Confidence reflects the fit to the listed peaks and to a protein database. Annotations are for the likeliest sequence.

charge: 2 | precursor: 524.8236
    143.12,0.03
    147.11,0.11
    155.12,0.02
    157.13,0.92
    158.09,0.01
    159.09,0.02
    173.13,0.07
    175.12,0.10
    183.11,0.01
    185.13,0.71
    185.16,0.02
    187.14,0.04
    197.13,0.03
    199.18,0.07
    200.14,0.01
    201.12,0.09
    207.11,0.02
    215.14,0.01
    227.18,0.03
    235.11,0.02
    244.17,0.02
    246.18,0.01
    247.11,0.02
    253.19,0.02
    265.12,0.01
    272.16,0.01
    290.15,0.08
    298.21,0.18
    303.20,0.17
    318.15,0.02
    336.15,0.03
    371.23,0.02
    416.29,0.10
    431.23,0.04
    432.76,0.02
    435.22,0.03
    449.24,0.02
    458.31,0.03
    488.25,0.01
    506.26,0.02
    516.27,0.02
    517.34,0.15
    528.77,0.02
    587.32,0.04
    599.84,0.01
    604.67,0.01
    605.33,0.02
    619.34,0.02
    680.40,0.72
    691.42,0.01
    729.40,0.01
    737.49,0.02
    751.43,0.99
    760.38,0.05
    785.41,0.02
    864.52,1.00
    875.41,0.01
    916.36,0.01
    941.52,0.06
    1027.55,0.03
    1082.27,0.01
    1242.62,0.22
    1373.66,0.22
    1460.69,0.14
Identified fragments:
157.13 a2
158.09 y1-17
175.12 y1
185.13 b2
432.76 y6(2+)
864.52 y6
Peptide: AIRTRYLR [0.35]

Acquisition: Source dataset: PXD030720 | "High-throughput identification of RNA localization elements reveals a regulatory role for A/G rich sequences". Material from Mus musculus was analysed. The digesting enzyme was trypsin. Tandem mass spectra were obtained on Q Exactive HF. Fragment m/z values are singly charged equivalents where a charge could be assigned, and as recorded otherwise.